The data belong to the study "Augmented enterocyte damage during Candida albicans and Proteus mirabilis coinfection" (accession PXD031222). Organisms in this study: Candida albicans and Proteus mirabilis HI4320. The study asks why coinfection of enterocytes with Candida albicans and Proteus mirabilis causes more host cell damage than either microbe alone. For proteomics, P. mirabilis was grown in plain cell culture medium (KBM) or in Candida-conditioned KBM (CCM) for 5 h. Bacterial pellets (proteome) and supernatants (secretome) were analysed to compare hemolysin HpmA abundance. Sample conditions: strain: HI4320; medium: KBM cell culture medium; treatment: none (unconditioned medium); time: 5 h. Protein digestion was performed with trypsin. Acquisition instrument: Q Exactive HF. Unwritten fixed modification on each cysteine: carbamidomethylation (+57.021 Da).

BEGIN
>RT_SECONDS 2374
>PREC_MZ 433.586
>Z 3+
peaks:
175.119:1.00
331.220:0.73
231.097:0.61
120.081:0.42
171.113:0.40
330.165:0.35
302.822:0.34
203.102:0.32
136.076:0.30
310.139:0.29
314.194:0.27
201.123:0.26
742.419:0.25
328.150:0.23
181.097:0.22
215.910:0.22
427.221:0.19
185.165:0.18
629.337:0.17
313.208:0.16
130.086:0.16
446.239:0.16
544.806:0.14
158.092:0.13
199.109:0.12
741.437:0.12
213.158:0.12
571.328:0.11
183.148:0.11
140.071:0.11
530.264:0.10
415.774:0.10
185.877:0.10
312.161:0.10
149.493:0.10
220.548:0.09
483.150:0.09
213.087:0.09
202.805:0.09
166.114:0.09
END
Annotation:
y1: 175.119
y2: 331.220
y2(2+): 166.114
y9(2+): 544.806
y1-NH3: 158.092
y2-H2O: 313.208
y2-NH3: 314.194
y4-NH3: 530.264
y5-NH3: 629.337
y6-H2O: 741.437
y6-NH3: 742.419
a2: 183.148
internal PTE-H2O: 310.139
internal PTE: 328.150
internal TEV: 330.165
internal PTEV: 427.221
Peptide: IPTEVLVTDRR
Certainty: good, 90%
Could also be: none found
Chemical formula: C56H99N17O18
Intensity explained: 47%
Bonds covered: 3 of 10
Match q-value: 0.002
Neutral mass: 1297.736 Da
Residues whose order the peaks leave open: I1-P2, T3-D9